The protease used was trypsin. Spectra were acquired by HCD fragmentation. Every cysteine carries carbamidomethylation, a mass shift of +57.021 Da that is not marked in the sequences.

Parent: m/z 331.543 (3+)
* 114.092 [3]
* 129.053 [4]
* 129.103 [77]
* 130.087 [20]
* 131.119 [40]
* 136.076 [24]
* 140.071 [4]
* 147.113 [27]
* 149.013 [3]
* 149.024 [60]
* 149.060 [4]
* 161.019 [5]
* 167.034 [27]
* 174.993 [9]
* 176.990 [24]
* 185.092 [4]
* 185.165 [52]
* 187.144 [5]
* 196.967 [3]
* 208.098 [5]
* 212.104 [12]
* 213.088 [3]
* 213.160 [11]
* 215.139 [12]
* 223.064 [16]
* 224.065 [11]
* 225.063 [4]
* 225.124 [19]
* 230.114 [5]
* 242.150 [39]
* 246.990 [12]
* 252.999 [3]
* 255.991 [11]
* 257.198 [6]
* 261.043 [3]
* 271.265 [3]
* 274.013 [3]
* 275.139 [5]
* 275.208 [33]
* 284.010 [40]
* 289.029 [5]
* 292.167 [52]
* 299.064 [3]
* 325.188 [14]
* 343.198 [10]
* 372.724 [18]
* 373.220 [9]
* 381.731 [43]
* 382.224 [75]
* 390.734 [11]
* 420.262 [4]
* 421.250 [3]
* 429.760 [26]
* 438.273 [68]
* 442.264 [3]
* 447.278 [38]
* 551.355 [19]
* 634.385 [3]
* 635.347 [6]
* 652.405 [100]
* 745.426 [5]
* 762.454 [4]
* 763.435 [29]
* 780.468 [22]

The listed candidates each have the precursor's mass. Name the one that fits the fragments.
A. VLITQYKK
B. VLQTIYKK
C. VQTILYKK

B, which is VLQTIYKK. b and y ions matched in the spectrum: 7 for A, 10 for B and 6 for C.

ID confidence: 0.99
Annotated peaks:
y1	147.113
y2	275.208
y3	438.273
y4	551.355
y5	652.405
y6	780.468
y6^2	390.734
y7^2	447.278
b2	213.160
b4	442.264
y1-H2O	129.103
y1-NH3	130.087
y2-H2O	257.198
y3-H2O	420.262
y3-NH3	421.250
y6-H2O	762.454
y6-NH3	763.435
y6-H2O^2	381.731
y6-NH3^2	382.224
a2	185.165
internal-TI-CO	187.144
internal-QT-H2O	212.104
internal-TI	215.139
internal-QT	230.114
internal-LQ	242.150
internal-YK	292.167
internal-LQT-H2O	325.188
internal-LQT	343.198
Y immonium	136.076